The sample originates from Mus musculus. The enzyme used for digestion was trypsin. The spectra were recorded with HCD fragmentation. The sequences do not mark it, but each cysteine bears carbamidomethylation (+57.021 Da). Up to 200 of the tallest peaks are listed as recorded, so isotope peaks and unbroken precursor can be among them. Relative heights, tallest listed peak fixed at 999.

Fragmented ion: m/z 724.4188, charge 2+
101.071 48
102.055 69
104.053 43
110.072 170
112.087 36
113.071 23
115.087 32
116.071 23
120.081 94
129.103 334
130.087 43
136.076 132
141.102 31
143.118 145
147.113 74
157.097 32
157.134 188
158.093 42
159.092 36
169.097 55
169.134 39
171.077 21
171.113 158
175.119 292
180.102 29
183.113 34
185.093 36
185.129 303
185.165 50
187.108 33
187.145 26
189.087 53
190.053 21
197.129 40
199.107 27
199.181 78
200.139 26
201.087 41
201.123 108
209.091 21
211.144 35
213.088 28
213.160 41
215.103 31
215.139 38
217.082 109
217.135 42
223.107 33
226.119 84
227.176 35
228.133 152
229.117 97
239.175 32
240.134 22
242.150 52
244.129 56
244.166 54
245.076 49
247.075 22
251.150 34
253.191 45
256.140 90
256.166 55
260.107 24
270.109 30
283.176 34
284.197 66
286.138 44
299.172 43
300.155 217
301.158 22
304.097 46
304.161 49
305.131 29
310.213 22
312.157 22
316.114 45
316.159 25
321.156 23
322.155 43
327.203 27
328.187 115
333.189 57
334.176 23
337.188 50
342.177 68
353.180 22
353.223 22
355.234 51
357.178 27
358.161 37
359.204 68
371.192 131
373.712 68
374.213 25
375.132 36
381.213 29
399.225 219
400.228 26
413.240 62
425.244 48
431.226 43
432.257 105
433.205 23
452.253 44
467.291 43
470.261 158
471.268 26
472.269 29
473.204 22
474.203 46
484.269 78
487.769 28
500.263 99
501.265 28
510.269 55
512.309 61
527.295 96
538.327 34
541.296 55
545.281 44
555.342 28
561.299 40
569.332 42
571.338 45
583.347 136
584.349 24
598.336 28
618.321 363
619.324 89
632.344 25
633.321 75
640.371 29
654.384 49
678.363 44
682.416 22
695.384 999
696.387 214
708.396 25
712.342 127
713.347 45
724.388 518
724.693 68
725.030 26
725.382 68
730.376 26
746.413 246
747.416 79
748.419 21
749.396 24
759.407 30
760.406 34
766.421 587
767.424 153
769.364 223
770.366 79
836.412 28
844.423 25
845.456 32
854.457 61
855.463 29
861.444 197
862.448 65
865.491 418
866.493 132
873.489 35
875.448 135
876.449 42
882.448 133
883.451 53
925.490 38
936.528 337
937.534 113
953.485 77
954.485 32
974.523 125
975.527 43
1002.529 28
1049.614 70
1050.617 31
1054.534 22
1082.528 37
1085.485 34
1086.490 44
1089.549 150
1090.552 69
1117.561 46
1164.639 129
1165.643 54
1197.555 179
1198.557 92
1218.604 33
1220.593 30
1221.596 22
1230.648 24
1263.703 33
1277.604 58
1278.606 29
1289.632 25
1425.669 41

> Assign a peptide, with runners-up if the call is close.
ALVDLAVAPAPAPSR, 99%

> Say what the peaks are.
175.12: y1, 359.20: y3, 527.30: y5, 598.34: y6, 695.38: y7, 766.42: y8, 865.49: y9, 936.53: y10, 1049.61: y11, 1164.64: y12, 1263.70: y13, 185.13: b2, 284.20: b3, 399.23: b4, 512.31: b5, 583.35: b6, 682.42: b7, 158.09: y1-NH3, 342.18: y3-NH3, 510.27: y5-NH3, 678.36: y7-NH3, 749.40: y8-NH3, 381.21: b4-H2O, 157.13: a2, 240.13: int. APA, 242.15: int. AVA, 300.16: int. DLA, 328.19: int. LVD, 337.19: int. APAP, 353.18: int. PAPS, 355.23: int. LAVA, 112.09: immonium R-NH3, 301.16: int. DLA iso1, 400.23: b4 iso1, 584.35: b6 iso1, 696.39: y7 iso1, 767.42: y8 iso1, 866.49: y9 iso1, 937.53: y10 iso1, 1050.62: y11 iso1, 1165.64: y12 iso1

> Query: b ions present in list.
b2, b3, b4, b5, b6 and b7.

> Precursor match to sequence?
Against the calculated m/z of 724.4170, the error is +2.5 ppm.